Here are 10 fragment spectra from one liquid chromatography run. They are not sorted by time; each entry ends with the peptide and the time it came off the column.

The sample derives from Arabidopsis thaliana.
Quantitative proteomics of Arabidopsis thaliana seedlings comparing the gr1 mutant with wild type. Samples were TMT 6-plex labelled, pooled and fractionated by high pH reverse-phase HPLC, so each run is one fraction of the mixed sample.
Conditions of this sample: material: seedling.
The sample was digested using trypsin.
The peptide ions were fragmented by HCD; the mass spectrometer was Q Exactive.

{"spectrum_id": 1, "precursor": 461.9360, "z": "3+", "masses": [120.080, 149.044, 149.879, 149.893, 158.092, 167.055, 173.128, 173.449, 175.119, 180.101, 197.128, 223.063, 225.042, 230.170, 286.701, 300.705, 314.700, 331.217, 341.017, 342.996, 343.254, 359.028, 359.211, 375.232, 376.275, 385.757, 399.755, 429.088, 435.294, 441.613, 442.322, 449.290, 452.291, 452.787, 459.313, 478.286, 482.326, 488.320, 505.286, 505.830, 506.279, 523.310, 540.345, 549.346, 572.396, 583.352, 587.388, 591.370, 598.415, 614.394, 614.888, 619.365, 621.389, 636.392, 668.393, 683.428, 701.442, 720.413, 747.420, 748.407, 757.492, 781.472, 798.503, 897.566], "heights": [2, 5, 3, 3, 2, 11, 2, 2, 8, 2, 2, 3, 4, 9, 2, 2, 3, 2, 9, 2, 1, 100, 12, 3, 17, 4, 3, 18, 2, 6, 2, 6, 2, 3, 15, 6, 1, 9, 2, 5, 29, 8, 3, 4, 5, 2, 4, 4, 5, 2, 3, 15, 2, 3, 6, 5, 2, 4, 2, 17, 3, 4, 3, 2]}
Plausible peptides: {"[TMT6plex]-EFIELM[Oxidation]K[TMT6plex]": "99%"}
Matched peaks: 376.275 = y1, 523.310 = y2, 636.392 = y3, 359.211 = b1, 506.279 = b2, 619.365 = b3, 748.407 = b4, 459.313 = y2-CH4SO, 572.396 = y3-CH4SO, 701.442 = y4-CH4SO, 747.420 = y4-H2O, 331.217 = a1, 478.286 = a2, 591.370 = a3, 720.413 = a4, 120.080 = imm. F, 230.170 = tag ion
Likely also present: [TMT6plex]-RLEGLVLSIR, 3+, precursor 462.30. Ions: 175.119 = y1, 375.232 = y3, 488.320 = y4, 587.388 = y5, 757.492 = y7, 798.503 = b5, 897.566 = b6
Eluted at 26.8 min

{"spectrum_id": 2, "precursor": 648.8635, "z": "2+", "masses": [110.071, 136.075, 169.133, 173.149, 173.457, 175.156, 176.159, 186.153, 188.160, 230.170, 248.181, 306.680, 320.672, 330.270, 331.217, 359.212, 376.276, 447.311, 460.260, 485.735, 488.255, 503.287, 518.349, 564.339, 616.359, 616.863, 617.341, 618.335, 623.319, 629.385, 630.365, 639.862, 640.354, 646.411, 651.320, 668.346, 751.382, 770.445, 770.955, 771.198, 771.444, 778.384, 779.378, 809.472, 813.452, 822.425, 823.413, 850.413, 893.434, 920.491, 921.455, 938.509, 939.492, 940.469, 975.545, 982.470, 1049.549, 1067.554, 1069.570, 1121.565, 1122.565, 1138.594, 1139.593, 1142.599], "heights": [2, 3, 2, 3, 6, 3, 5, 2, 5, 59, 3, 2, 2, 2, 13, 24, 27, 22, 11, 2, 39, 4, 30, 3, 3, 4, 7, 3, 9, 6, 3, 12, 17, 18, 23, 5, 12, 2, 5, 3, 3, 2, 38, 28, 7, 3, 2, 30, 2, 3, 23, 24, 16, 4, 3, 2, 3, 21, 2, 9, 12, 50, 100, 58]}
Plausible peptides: {"[TMT6plex]-EEYQAAK[TMT6plex]": "99%"}
Matched peaks: 376.276 = y1, 447.311 = y2, 518.349 = y3, 646.411 = y4, 809.472 = y5, 938.509 = y6, 359.212 = b1, 488.255 = b2, 651.320 = b3, 779.378 = b4, 850.413 = b5, 921.455 = b6, 629.385 = y4-NH3, 331.217 = a1, 460.260 = a2, 623.319 = a3, 751.382 = a4, 822.425 = a5, 639.862 = precursor-H2O^2, 640.354 = precursor-NH3^2, 136.075 = imm. Y, 230.170 = tag ion
Eluted at 14.7 min

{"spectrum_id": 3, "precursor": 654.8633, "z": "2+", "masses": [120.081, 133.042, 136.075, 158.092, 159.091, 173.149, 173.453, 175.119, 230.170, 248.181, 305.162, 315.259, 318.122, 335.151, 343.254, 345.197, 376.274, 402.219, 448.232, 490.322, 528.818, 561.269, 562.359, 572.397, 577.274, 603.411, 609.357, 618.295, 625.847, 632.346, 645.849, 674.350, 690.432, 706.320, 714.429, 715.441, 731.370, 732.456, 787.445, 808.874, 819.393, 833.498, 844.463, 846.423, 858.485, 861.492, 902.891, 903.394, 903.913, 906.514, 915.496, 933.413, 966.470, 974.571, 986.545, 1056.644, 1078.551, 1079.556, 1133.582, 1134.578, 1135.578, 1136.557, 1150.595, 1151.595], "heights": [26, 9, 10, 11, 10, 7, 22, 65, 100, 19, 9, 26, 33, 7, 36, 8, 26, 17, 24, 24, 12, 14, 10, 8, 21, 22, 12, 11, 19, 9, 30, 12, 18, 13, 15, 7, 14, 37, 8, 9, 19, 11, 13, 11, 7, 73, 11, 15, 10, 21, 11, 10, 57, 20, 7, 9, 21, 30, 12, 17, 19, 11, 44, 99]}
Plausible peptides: {"[TMT6plex]-LFIEEIC[Carbamidomethyl]R": "99%"}
Matched peaks: 175.119 = y1, 335.151 = y2, 448.232 = y3, 577.274 = y4, 706.320 = y5, 819.393 = y6, 966.470 = y7, 343.254 = b1, 490.322 = b2, 603.411 = b3, 732.456 = b4, 861.492 = b5, 974.571 = b6, 158.092 = y1-NH3, 318.122 = y2-NH3, 315.259 = a1, 833.498 = a5, 645.849 = precursor-H2O^2, 120.081 = imm. F, 133.042 = imm. C(cam), 230.170 = tag ion
Eluted at 30.4 min

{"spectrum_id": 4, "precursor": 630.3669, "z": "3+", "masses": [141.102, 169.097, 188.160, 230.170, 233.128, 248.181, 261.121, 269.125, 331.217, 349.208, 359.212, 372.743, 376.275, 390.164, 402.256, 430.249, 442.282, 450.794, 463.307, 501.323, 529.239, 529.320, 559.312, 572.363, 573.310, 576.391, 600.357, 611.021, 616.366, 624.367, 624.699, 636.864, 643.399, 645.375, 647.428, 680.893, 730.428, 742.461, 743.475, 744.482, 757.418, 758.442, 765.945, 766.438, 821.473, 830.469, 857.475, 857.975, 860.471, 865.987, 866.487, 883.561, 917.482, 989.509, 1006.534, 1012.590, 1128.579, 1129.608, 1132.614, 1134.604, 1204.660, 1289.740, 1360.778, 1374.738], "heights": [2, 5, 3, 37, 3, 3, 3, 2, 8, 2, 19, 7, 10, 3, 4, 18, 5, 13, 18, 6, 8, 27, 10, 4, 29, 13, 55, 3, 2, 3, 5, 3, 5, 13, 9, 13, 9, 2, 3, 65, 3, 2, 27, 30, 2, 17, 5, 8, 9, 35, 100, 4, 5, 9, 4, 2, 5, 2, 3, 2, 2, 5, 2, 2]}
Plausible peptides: {"[TMT6plex]-EAVAPYERPALSK[TMT6plex]": "99%"}
Matched peaks: 376.275 = y1, 463.307 = y2, 576.391 = y3, 647.428 = y4, 744.482 = y5, 372.743 = y5^2, 450.794 = y6^2, 1289.740 = y9, 645.375 = y9^2, 1360.778 = y10, 680.893 = y10^2, 730.428 = y11^2, 765.945 = y12^2, 359.212 = b1, 430.249 = b2, 529.320 = b3, 600.357 = b4, 860.471 = b6, 989.509 = b7, 573.310 = b8^2, 757.418 = b12^2, 883.561 = y6-NH3, 442.282 = y6-NH3^2, 1012.590 = y7-NH3, 636.864 = y9-NH3^2, 1128.579 = b8-NH3, 331.217 = a1, 402.256 = a2, 501.323 = a3, 572.363 = a4, 624.367 = precursor-H2O^3, 141.102 = AP-CO internal, 169.097 = AP internal, 233.128 = PY-CO internal, 261.121 = PY internal, 390.164 = PYE internal, 230.170 = tag ion, 624.699 = precursor-H2O^3 13C
Eluted at 19.6 min

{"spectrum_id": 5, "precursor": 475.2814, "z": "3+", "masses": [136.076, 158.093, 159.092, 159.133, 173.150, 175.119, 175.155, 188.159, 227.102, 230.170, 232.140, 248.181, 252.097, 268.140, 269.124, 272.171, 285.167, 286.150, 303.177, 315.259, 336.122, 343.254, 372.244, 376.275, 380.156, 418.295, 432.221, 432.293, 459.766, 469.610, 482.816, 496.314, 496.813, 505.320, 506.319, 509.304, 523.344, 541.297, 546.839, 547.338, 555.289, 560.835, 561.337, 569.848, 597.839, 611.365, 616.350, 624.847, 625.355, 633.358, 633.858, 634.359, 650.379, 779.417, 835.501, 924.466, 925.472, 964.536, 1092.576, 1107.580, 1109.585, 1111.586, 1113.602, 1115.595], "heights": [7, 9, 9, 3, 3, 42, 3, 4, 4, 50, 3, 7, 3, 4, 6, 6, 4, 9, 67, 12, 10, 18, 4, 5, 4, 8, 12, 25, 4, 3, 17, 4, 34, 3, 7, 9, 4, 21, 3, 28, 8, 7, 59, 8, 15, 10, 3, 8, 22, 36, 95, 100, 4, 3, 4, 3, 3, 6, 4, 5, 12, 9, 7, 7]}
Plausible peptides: {"[TMT6plex]-IYK[TMT6plex]EEQR": "99%"}
Matched peaks: 175.119 = y1, 303.177 = y2, 432.221 = y3, 459.766 = y5^2, 541.297 = y6^2, 343.254 = b1, 506.319 = b2, 432.293 = b3^2, 496.813 = b4^2, 561.337 = b5^2, 158.093 = y1-NH3, 285.167 = y2-H2O, 286.150 = y2-NH3, 315.259 = a1, 469.610 = precursor-NH3^3, 616.350 = K[TMT6plex]EE internal, 779.417 = YK[TMT6plex]EE internal, 136.076 = imm. Y, 230.170 = tag ion
Eluted at 14.5 min

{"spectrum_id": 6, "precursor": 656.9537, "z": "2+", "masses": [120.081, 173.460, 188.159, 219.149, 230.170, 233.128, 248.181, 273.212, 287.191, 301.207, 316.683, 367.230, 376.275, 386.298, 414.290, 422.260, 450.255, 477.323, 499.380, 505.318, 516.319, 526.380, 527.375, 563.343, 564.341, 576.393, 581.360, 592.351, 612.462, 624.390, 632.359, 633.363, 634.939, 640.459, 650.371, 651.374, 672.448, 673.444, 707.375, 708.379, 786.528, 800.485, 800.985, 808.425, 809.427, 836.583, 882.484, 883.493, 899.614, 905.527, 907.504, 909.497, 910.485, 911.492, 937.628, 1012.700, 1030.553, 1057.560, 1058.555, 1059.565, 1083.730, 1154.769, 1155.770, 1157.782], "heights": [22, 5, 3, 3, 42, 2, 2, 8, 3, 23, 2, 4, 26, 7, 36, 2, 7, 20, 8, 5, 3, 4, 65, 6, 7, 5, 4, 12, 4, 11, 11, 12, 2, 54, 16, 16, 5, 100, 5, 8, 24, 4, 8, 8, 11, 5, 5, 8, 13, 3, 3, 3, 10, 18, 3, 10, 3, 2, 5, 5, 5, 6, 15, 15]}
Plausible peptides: {"[TMT6plex]-ALLLPVTK[TMT6plex]": "99%"}
Matched peaks: 376.275 = y1, 477.323 = y2, 576.393 = y3, 673.444 = y4, 786.528 = y5, 899.614 = y6, 1012.700 = y7, 301.207 = b1, 414.290 = b2, 527.375 = b3, 640.459 = b4, 836.583 = b6, 937.628 = b7, 273.212 = a1, 386.298 = a2, 499.380 = a3, 612.462 = a4, 230.170 = tag ion
Eluted at 28.9 min

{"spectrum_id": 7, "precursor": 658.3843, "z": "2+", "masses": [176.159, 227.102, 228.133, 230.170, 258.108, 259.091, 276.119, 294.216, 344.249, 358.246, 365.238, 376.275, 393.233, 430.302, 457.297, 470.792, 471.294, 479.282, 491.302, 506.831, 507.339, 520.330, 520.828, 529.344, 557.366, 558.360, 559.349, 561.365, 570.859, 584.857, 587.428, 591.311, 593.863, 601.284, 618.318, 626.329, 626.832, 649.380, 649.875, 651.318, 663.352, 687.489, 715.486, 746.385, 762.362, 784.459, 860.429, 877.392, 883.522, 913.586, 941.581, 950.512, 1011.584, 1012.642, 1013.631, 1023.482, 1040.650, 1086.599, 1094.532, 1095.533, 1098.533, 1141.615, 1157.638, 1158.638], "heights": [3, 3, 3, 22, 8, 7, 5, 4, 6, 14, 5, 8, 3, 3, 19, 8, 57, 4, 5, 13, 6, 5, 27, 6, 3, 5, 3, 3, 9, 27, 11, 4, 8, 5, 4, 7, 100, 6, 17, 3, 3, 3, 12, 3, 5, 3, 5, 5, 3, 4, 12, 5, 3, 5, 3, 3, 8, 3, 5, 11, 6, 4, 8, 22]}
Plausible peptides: {"[TMT6plex]-K[TMT6plex]QPEVQE": "95%"}
Matched peaks: 276.119 = y2, 601.284 = y5, 587.428 = b1, 715.486 = b2, 941.581 = b4, 471.294 = b4^2, 1040.650 = b5, 520.828 = b5^2, 584.857 = b6^2, 258.108 = y2-H2O, 259.091 = y2-NH3, 687.489 = a2, 913.586 = a4, 649.380 = precursor-H2O^2, 649.875 = precursor-NH3^2, 230.170 = tag ion
Eluted at 13.5 min

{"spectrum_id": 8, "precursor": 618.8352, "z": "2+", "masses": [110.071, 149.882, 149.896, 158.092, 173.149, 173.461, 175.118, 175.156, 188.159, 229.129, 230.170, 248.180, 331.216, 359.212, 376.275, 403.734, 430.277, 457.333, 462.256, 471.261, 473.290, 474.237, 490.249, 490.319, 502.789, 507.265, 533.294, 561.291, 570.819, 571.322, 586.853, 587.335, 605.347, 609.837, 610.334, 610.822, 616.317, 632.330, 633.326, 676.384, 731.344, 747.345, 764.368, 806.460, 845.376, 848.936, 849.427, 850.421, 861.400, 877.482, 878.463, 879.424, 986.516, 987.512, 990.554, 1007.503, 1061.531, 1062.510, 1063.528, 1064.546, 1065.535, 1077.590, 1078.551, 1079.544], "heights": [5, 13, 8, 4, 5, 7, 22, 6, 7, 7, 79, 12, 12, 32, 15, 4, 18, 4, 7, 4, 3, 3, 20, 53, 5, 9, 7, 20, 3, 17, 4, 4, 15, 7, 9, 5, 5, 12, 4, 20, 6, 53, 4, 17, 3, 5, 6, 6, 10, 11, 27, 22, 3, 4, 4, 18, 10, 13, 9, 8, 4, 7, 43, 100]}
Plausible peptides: {"[TMT6plex]-EMAADNK[TMT6plex]": "99%"}
Matched peaks: 376.275 = y1, 490.319 = y2, 605.347 = y3, 676.384 = y4, 878.463 = y6, 359.212 = b1, 490.249 = b2, 561.291 = b3, 632.330 = b4, 747.345 = b5, 861.400 = b6, 473.290 = y2-NH3, 587.335 = y3-H2O, 331.216 = a1, 462.256 = a2, 533.294 = a3, 609.837 = precursor-H2O^2, 230.170 = tag ion, 610.334 = precursor-H2O^2 13C
Eluted at 13.9 min

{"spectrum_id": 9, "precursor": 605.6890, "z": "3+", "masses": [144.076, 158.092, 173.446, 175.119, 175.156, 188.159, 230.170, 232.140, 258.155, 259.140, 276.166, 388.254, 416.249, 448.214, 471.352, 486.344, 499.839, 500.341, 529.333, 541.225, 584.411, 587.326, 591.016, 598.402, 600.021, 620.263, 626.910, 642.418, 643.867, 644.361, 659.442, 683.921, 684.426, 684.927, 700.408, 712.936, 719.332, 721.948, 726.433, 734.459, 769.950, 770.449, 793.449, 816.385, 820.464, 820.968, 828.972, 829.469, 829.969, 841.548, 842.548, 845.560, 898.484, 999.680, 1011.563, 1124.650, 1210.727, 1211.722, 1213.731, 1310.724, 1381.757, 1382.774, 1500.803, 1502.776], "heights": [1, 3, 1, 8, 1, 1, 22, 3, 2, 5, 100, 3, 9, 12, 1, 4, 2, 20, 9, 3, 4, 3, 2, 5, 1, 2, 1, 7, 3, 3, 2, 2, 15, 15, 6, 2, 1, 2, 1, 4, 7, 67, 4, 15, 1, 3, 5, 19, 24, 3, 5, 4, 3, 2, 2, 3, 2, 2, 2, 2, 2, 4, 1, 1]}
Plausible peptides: {"[TMT6plex]-WLLK[TMT6plex]PVGDGDTR": "99%"}
Matched peaks: 175.119 = y1, 276.166 = y2, 448.214 = y4, 620.263 = y6, 719.332 = y7, 816.385 = y8, 587.326 = y9^2, 643.867 = y10^2, 700.408 = y11^2, 416.249 = b1, 529.333 = b2, 642.418 = b3, 999.680 = b4, 500.341 = b4^2, 598.402 = b6^2, 626.910 = b7^2, 684.426 = b8^2, 712.936 = b9^2, 770.449 = b10^2, 820.968 = b11^2, 158.092 = y1-NH3, 258.155 = y2-H2O, 259.140 = y2-NH3, 1382.774 = y11-NH3, 388.254 = a1, 471.352 = LK[TMT6plex] internal, 541.225 = PVGDGD internal, 230.170 = tag ion, 684.927 = b8^2 13C
Eluted at 26.7 min

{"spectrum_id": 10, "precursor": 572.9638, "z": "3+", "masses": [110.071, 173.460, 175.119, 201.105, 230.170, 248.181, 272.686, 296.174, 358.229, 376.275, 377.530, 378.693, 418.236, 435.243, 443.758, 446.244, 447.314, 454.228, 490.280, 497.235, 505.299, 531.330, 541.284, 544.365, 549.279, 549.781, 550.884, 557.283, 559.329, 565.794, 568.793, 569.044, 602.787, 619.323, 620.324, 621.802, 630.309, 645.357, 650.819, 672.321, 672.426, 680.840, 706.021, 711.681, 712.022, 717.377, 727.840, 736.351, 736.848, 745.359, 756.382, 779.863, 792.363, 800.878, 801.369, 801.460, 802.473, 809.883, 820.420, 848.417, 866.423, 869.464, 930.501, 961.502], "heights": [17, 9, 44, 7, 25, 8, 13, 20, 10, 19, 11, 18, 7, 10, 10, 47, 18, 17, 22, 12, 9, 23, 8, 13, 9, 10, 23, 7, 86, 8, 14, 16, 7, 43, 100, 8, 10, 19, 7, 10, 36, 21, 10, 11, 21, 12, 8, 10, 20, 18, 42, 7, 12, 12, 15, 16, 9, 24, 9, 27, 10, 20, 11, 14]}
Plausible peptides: {"[TMT6plex]-QFDPMLHEAIMR": "99%"}
Matched peaks: 175.119 = y1, 490.280 = y4, 619.323 = y5, 756.382 = y6, 378.693 = y6^2, 869.464 = y7, 549.279 = y9^2, 358.229 = b1, 505.299 = b2, 620.324 = b3, 717.377 = b4, 848.417 = b5, 961.502 = b6, 549.781 = b7^2, 820.420 = a5, 110.071 = imm. H, 230.170 = tag ion
Eluted at 25.6 min